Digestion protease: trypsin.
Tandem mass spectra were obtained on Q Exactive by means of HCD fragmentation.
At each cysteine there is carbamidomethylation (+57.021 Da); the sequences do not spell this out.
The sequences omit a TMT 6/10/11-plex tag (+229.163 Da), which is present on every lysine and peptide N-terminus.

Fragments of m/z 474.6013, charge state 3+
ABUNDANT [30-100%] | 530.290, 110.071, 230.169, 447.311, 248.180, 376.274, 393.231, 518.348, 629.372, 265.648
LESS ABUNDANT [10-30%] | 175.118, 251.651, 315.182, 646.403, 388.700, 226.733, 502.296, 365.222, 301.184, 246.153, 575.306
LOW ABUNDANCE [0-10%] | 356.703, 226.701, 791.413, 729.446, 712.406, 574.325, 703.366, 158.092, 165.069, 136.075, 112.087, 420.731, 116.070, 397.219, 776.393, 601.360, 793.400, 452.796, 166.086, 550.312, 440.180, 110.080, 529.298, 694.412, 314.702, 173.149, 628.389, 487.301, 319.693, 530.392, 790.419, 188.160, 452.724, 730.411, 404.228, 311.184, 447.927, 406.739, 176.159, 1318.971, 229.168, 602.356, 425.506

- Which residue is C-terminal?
  Lysine (K).

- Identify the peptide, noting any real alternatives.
  YHVM[+15.9949]QAAK
Match confidence: 0.99

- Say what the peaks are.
  530.290 -> b2, 110.071 -> Imm-H, 230.169 -> whole tag, 447.311 -> y2, 376.274 -> y1, 393.231 -> b1, 518.348 -> y3, 265.648 -> b2^2, 315.182 -> b3^2, 646.403 -> y4, 388.700 -> b4^2, 502.296 -> a2, 365.222 -> y5-CH4SO^2, 729.446 -> y5-CH4SO, 136.075 -> Imm-Y, 397.219 -> y5^2, 776.393 -> b4, 601.360 -> a3, 628.389 -> y4-H2O, 452.724 -> b5^2, 602.356 -> a3 13C

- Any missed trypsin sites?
  Missed sites: 0.

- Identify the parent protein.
  Pyruvate dehydrogenase E1 component subunit beta-2, chloroplastic (PDH-E1 BETA, Q9C6Z3), residues 296 to 303; the same sequence is also encoded elsewhere (other genes: 3).

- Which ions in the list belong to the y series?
  y1, y2, y3, y4 and y5.

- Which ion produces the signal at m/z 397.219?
  m/z 397.219 is labelled y5^2, which refers to the last 5 residues (MQAAK), charge 2+.